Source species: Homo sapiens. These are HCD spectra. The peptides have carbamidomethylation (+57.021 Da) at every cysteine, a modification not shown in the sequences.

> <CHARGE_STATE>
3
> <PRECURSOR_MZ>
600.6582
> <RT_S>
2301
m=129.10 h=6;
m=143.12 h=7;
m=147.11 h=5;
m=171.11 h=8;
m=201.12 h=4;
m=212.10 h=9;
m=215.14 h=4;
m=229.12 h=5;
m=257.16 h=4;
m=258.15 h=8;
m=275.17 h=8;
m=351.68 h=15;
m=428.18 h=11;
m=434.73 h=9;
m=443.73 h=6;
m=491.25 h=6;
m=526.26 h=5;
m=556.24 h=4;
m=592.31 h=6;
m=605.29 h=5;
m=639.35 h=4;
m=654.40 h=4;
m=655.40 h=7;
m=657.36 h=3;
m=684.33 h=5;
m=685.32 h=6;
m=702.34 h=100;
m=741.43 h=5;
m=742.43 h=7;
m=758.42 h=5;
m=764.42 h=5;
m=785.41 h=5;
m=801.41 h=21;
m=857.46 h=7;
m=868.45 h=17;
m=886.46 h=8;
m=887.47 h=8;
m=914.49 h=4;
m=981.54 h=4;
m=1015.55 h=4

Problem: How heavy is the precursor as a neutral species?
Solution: 1798.953 Da, where the mass equals 3 times (m/z − 1.00728).

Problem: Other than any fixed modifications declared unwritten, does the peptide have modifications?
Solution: Nope.

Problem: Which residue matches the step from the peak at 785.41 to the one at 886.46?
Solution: The observed gap, 101.05, agrees with the residue mass of threonine (T), 101.05.

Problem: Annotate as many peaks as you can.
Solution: y6 = 702.34, y7 = 801.41, b9-H2O = 868.45, y6^2 = 351.68, internal PNTD = 428.18, internal PN = 212.10, b9+i = 887.47, b2 = 171.11, b9 = 886.46, y2-NH3 = 258.15, y2 = 275.17, a2 = 143.12, y4 = 491.25, y6-NH3 = 685.32, y1-H2O = 129.10, y1 = 147.11, y5 = 605.29, y6-H2O = 684.33, b8 = 785.41, b6-H2O = 526.26, b7-H2O = 639.35, internal TL = 215.14, y2-H2O = 257.16, internal SI = 201.12, b10-H2O = 981.54, internal PNTDQ = 556.24, y9 = 1015.55, b7 = 657.36

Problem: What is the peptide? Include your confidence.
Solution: VAGQTSIQTLVPNTDQK
Match confidence: near certain, 99%

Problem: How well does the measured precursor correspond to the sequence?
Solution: The calculated m/z comes out at 600.6548, for an error of +5.7 ppm.

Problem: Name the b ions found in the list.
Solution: b2, b7, b8 and b9.

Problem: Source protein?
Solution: Caspase-5 (CASP5, P51878), residues 39 to 55.